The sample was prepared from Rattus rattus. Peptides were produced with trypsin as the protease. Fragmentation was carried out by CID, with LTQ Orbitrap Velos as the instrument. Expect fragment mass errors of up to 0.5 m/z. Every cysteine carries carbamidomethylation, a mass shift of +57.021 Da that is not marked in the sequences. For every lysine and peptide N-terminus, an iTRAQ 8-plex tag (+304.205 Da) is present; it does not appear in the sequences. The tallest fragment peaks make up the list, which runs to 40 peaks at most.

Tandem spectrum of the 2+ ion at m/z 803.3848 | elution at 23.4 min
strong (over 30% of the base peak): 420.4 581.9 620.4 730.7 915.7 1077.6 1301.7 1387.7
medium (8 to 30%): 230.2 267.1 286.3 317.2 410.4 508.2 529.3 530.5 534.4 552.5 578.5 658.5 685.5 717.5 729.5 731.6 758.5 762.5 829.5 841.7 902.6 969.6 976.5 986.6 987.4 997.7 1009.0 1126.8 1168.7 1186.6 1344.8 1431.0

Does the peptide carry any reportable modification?
Modifications to report: none.

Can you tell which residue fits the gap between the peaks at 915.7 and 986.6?
Difference 70.9, in line with alanine (A) (residue mass 71.0).

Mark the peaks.
529.3 y4; 658.5 y5 +E; 729.5 y6 +A; 915.7 y8 +GE; 986.6 y9 +A; 1186.6 y11 +AE; 420.4 b1 +D; 620.4 b3 +AE; 1077.6 b8; 969.6 y9-NH3; 1168.7 y11-H2O

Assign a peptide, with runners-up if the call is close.
1) DAEAGEAEEQPR (prob. 99%)

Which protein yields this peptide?
Nuclear factor NF-kappa-B p100 subunit (Nfkb2, A0A8I6G6F3, Rattus norvegicus), residues 416 to 427.

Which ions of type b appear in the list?
b1, b3 and b8.